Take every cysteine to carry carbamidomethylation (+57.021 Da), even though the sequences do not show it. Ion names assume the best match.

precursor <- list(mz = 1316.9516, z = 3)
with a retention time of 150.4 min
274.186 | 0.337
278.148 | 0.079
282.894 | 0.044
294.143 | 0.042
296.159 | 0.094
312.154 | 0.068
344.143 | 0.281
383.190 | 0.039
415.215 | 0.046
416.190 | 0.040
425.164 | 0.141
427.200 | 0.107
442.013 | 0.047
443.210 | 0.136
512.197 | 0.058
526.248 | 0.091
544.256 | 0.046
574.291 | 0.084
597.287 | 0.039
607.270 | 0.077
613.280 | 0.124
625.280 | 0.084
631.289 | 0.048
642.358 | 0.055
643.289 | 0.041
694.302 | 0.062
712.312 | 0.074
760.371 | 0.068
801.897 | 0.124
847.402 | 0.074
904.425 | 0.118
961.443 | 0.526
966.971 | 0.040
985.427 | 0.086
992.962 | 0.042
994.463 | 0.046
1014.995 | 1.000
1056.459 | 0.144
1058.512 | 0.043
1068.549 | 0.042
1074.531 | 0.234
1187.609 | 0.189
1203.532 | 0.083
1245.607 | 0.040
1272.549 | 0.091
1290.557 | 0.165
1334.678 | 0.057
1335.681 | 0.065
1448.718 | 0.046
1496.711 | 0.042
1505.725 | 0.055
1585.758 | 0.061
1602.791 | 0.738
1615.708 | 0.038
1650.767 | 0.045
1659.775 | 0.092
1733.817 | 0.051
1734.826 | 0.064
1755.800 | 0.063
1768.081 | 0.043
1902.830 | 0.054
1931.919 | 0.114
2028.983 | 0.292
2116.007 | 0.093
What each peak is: y19^2 1014.995, y15 1602.791, y9 961.443, y2 274.186, y19 2028.983, b3 344.143, y10 1074.531, y11 1187.609, internal PPDD 425.164, b4 443.210, b6-H2O 613.280, y15^2 801.897, y8 904.425, y18 1931.919, internal PPTM 427.200, internal PPT 296.159, y20 2116.007, y31^2 1659.775, b5-H2O 526.248, y5 574.291, internal PPDDSI 625.280, internal PPT-H2O 278.148, y7 847.402, y6 760.371, y12 M+1 1335.681, y16 M+1 1734.826, y15-NH3 1585.758, internal PPDDS 512.197, y12 1334.678, internal PGNFLI 642.358, y14 1505.725, b18-H2O 1902.830, y16 1733.817, b6 631.289, b5 544.256, a4 415.215, y13 1448.718, y31-H2O^2 1650.767, y20^2 1058.512, internal PGNF 416.190, internal TSPP 383.190, b15 1615.708
Match: DVEVTSPPDDSISCLAFSPPTMPGNFLIGGSWANDVR - 99%
Formula: C173H262N44O58S2 | Monoisotopic mass: 3947.8346 Da | Precursor mass error: -0.4 ppm | Bonds covered: 21 of 36 | From protein: Rae1 protein homolog (RAE1, A0A671TL94) | Protein positions: 31-67 | Protein's organism: Sparus aurata | Neutral mass: 3947.833 Da

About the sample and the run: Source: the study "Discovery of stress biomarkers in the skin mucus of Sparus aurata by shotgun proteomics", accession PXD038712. The sample was sourced from Sparus aurata. Conditions of this sample: material: skin mucus; treatment: hypoxia. The peptides result from digestion with trypsin. What were the spectra measured on? Q Exactive.